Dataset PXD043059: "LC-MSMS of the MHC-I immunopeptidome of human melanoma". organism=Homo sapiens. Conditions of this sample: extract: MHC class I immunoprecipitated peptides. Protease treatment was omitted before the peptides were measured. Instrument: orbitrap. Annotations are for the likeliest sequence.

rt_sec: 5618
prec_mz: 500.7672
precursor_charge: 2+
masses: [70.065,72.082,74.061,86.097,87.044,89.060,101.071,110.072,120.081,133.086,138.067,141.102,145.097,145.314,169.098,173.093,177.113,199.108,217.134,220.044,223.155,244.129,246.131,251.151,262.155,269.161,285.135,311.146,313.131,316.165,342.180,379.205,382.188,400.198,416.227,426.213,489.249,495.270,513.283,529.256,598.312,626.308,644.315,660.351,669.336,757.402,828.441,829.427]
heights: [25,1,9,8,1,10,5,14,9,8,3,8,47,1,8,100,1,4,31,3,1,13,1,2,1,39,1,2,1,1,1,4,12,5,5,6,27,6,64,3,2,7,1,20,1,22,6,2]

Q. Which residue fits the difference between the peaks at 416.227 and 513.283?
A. The two peaks differ by 97.056; this matches proline (P), residue mass 97.053.

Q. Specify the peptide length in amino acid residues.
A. Residue count: 9.

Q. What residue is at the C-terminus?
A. Leucine or isoleucine, written L/I.

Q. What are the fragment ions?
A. y2 +HL 269.161, y3 +F 416.227, y4 +P 513.283, y5 +F 660.351, y6 +P 757.402, y6++ 379.205, y7 +A 828.441, b2 +TA 173.093, b3 +A 244.129, y2-H2O 251.151, y4-H2O 495.270, b8-H2O++ 426.213, a1 74.061, a2 145.097, internal AP-CO 141.102, internal AP 169.098, internal FH 285.135, internal APF 316.165, internal PFP 342.180, internal PFH 382.188, internal PFPF 489.249, internal FPFH 529.256, internal PFPFH 626.308, P immonium 70.065, L/I immonium 86.097, H immonium 110.072, F immonium 120.081

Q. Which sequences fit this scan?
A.
  TAAPFPFHL | 0.99

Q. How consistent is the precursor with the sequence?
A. That is an error of +2.0 ppm, since the calculated m/z is 500.7662.

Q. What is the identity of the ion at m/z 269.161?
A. m/z 269.161 is y2: the last 2 residues (HL), charge 1+.

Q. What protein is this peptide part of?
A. T-box transcription factor TBX2 (TBX2, Q13207), residues 546 to 554.

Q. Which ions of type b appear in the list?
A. b2 and b3.